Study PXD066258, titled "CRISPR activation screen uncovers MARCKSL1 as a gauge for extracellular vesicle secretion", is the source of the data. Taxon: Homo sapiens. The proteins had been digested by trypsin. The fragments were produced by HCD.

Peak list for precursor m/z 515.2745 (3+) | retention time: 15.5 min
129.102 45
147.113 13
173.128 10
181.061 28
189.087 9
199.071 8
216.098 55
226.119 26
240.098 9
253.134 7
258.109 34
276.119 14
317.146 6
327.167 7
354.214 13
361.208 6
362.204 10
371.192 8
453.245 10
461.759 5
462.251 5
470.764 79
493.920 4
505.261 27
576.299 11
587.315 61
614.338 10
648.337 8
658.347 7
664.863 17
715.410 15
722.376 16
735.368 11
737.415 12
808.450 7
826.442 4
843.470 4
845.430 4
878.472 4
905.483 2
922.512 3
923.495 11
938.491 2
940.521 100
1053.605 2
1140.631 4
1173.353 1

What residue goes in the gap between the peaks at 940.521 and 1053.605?
The spacing comes out at 113.084. That corresponds to leucine or isoleucine (L/I), residue mass 113.084.

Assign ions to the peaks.
- y1 +K, 147.113
- y3 +TN, 362.204
- y5 +PQ, 587.315
- y6 +K, 715.410
- y7 +Q, 843.470
- y8 +P, 940.521
- y8++, 470.764
- y9 +I, 1053.605
- y10 +S, 1140.631
- y11++ +S, 614.338
- y12++ +T, 664.863
- b2 +SQ, 216.098
- b3 +T, 317.146
- y1-H2O, 129.102
- y7-NH3, 826.442
- y8-H2O, 922.512
- y8-NH3, 923.495
- y8-H2O++, 461.759
- y8-NH3++, 462.251
- b2-NH3, 199.071
- int. TS, 189.087
- int. PQ, 226.119
- int. TSS-H2O, 258.109
- int. TSS, 276.119
- int. PQT, 327.167
- int. PQK, 354.214

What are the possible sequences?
{"SQTSSIPQKPQTNK": "high"}

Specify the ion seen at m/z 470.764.
m/z 470.764: y8++, the last 8 residues (PQKPQTNK), charge 2+.

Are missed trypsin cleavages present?
None were missed.

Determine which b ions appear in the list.
b2 and b3.